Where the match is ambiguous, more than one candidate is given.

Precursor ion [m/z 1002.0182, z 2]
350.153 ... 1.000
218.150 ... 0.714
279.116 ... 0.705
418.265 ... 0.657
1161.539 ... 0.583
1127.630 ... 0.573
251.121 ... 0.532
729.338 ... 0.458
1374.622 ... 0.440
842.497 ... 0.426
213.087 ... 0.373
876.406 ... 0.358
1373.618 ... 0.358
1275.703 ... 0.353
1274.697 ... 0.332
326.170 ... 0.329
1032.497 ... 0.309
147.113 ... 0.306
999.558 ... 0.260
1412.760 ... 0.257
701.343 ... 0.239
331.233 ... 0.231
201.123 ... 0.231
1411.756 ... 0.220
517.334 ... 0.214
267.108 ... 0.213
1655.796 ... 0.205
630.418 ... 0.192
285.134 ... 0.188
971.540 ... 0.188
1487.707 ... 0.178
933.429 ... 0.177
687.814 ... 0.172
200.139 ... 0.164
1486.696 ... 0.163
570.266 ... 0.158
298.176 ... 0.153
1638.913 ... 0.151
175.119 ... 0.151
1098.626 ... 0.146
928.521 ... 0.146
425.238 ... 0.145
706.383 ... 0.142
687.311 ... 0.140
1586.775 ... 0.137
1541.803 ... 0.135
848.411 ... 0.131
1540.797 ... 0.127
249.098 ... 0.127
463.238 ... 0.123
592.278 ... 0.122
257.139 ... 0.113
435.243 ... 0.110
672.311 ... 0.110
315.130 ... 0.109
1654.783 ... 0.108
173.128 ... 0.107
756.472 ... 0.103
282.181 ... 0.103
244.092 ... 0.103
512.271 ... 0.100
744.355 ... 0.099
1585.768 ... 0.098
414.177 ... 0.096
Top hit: MFAIEHFGVEPDIVSIAK, probability 99%
PTMs: none; Formula: C93H143N21O26S; Mass error: -0.8 ppm; Bond coverage: 15 of 17; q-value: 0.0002; Taxon: Coprothermobacter proteolyticus; Residues the ladder does not order: M1-F2, P11-D12
Fragment ions:
- y(1), 147.113
- y(2)-H2O, 200.139
- y(2)-NH3, 201.123
- internal PD, 213.087
- y(2), 218.150
- internal EH-H2O, 249.098
- a(2), 251.121
- internal HF-CO, 257.139
- internal EH, 267.108
- b(2), 279.116
- internal HF, 285.134
- internal VEP, 326.170
- y(3), 331.233
- b(3), 350.153
- internal EHF, 414.177
- y(4), 418.265
- internal PDIV, 425.238
- a(4), 435.243
- b(4), 463.238
- internal PDIVS, 512.271
- y(5), 517.334
- b(5), 592.278
- y(6), 630.418
- b(12)^2+, 687.311
- b(12)^2+ isotope, 687.814
- a(6), 701.343
- y(13)^2+, 706.383
- b(6), 729.338
- y(8), 842.497
- a(7), 848.411
- b(7), 876.406
- b(8), 933.429
- y(9), 971.540
- b(9), 1032.497
- y(11), 1127.630
- b(10), 1161.539
- y(12), 1274.697
- y(12) isotope, 1275.703
- b(12), 1373.618
- b(12) isotope, 1374.622
- y(13), 1411.756
- y(13) isotope, 1412.760
- b(13), 1486.696
- b(13) isotope, 1487.707
- y(14), 1540.797
- y(14) isotope, 1541.803
- b(14), 1585.768
- b(14) isotope, 1586.775
- b(15)-H2O, 1654.783
- b(15)-H2O isotope, 1655.796

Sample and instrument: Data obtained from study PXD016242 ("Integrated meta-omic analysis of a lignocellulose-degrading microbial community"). Sample conditions: organism: SEM1b microbial consortium (Ruminiclostridium thermocellum, Coprothermobacter proteolyticus, Methanothermobacter thermautotrophicus and others); material: cells from culture; medium: spruce cellulose medium; time: 13 h. Proteins were subjected to digestion with trypsin. Fragment spectra were generated by HCD and measured on Q Exactive.